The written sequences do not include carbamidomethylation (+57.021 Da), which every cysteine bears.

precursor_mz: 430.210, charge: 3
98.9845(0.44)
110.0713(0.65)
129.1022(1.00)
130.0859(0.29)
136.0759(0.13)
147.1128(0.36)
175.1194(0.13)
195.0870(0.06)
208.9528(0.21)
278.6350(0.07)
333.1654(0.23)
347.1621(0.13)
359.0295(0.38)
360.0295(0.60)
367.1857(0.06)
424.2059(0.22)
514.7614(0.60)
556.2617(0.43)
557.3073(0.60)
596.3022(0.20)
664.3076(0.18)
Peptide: RFHDHYGQTK (90%)
Modified residues: none | Molecular formula: C57H81N19O16 | Theoretical neutral mass: 1287.6109 Da | Intensity explained: 51% | Species: Pseudomonas putida | Precursor neutral mass: 1287.608 Da | Stretches of unproven order: R1-D4, Y6-T9
Assignments: 147.1128: y1 | 596.3022: y5 | 367.1857: y6++ | 556.2617: b4 | 278.6350: b4++ | 347.1621: b5++ | 129.1022: y1-H2O | 130.0859: y1-NH3 | 424.2059: p-H2O+++ | 110.0713: immonium H | 136.0759: immonium Y

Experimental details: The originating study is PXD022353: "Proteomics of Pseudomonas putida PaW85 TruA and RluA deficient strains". The sample derives from Pseudomonas putida KT2440. The sample: strain: PaW85 (KT2440 isogenic); material: whole cells; genotype: wild type; medium: M9 glucose + casamino acids; time: mid-log phase. Proteins were proteolysed with trypsin. Data were collected on LTQ Orbitrap XL.